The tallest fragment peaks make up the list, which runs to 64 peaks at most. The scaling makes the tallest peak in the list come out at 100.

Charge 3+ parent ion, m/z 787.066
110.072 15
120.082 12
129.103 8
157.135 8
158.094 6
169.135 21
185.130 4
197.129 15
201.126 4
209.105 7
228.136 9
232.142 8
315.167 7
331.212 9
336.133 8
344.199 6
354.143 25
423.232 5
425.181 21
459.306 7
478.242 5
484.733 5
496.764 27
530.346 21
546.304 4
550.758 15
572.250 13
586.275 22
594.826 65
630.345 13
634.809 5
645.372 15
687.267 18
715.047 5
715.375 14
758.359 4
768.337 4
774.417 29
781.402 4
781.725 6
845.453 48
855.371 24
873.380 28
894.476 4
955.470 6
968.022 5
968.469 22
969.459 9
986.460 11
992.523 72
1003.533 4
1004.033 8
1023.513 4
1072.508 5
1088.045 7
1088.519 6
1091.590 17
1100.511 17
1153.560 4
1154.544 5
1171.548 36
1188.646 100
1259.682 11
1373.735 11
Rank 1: SEHAFDVSLNAPVFAEDAKVGR
Confidence: confident, 99%
Could also be: nothing close
Mods: none | Elemental formula: C104H159N29O34 | Theoretical neutral mass: 2358.1604 Da | Matched intensity: 85% | Bonds covered: 16 of 21 | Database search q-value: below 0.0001 | Protein match: PRC-barrel domain-containing protein (C3Y92_00495, A0A4P6HFT0) | Protein positions: 2-23 | Order taken from the database: S1-H3, D6-S8, G21-R22
What each peak is: 110.072 is immonium H | 120.082 is immonium F | 158.094 is y1-NH3 | 169.135 is internal PV-CO | 197.129 is internal PV | 201.126 is internal SL | 209.105 is internal HA | 228.136 is internal LN | 232.142 is y2 | 315.167 is internal SLN | 331.212 is y3 | 336.133 is b3-H2O | 344.199 is internal PVF | 354.143 is b3 | 423.232 is y8++ | 425.181 is b4 | 459.306 is y4 | 484.733 is b9-H2O++ | 496.764 is y9++ | 530.346 is y5 | 546.304 is y10++ | 550.758 is b10++ | 572.250 is b5 | 586.275 is b11++ | 594.826 is y11++ | 630.345 is y12++ | 634.809 is b12++ | 645.372 is y6 | 768.337 is b7-H2O | 774.417 is y7 | 845.453 is y8 | 855.371 is b8-H2O | 873.380 is b8 | 894.476 is y17++ | 986.460 is b9 | 992.523 is y9 | 1003.533 is y19++ | 1004.033 is y19++ iso1 | 1072.508 is a10 | 1091.590 is y10 | 1100.511 is b10 | 1171.548 is b11 | 1188.646 is y11 | 1259.682 is y12 | 1373.735 is y13

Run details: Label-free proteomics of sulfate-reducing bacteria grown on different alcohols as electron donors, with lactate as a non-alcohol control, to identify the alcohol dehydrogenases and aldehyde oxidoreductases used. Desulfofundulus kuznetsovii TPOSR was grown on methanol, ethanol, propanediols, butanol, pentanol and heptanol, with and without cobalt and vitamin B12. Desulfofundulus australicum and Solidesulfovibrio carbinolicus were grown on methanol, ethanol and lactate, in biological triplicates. Sample details: material: cells; genotype: wild type; treatment: electron donor: ethanol; dose: 20 mM; medium: sulfate basal medium with cobalt and vitamin B12; time: mid-exponential phase. Protease for the digest: trypsin. Which instrument and fragmentation? Orbitrap Exploris 480 and HCD.